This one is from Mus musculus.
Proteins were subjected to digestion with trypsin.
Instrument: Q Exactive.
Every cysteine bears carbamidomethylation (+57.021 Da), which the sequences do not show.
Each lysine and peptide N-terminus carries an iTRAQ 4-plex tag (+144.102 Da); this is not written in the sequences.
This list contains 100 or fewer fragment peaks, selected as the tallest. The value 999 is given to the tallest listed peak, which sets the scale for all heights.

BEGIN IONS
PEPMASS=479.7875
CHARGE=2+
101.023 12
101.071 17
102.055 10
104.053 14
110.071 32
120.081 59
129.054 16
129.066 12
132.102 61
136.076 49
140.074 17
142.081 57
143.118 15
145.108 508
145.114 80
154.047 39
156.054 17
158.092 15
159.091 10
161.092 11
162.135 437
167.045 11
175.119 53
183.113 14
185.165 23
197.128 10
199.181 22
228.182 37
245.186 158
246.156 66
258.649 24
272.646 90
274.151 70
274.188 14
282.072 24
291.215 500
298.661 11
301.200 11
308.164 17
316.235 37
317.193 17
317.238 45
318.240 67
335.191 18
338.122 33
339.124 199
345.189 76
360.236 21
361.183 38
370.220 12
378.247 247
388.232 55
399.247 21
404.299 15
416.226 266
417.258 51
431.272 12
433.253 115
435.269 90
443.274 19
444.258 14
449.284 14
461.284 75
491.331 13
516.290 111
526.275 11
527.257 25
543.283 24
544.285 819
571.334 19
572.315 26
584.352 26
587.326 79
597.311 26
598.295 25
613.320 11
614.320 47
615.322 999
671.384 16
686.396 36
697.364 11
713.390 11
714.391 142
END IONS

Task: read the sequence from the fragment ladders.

For precursor m/z 479.7875 and charge 2+: neutral mass 957.560 Da.

b ions: N-terminus first, starting mass one proton (1.007):
b1 274.151: +273.144 = E with the terminal +144.10
b2 345.189: +71.038 = A
b3 416.226: +71.037 = A
b4 544.285: +128.059 = Q
b5 615.322: +71.037 = A
b6 714.391: +99.069 = V
Gap between the last b ion and the whole peptide (MH+, less water): 226.17 = a mass that would fit L/I + L/I

The steps fix EAAQAV(226.17 Da), where a mass stands for residues that they leave open.

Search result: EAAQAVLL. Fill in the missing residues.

Gap 226.17 -> LL (226.168)
Its calculated mass is 957.562 Da, and the precursor gives 957.560.

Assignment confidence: 99%
Labelled peaks:
101.071 → immonium Q
102.055 → immonium E
132.102 → y1
145.108 → cleaved tag
245.186 → y2
246.156 → a1
274.151 → b1
317.193 → a2
345.189 → b2
388.232 → a3
416.226 → b3
516.290 → a4
526.275 → b4-H2O
527.257 → b4-NH3
544.285 → b4
587.326 → a5
597.311 → b5-H2O
598.295 → b5-NH3
615.322 → b5
686.396 → a6
697.364 → b6-NH3
714.391 → b6